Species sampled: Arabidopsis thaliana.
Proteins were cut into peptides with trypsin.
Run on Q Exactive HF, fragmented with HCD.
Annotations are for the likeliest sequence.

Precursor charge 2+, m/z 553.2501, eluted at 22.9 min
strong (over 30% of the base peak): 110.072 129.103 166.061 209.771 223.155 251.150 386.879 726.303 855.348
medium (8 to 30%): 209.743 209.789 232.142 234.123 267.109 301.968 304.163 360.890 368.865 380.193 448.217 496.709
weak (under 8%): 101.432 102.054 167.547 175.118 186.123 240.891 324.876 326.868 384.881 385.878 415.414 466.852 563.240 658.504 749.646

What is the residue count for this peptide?
The peptide has 9 residues.

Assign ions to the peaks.
175.118 y1 | 232.142 y2 | 448.217 y4 | 563.240 y5 | 726.303 y6 | 855.348 y7 | 496.709 y8++ | 251.150 b2 | 380.193 b3 | 223.155 a2 | 267.109 HE internal | 102.054 imm. E | 110.072 imm. H

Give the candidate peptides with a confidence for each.
LHEYDSEGR (0.99)

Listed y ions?
y1, y2, y4, y5, y6, y7 and y8.

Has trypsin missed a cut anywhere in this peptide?
It has none.

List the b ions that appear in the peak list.
b2 and b3.

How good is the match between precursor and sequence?
Computed m/z 553.2491, giving +1.8 ppm error.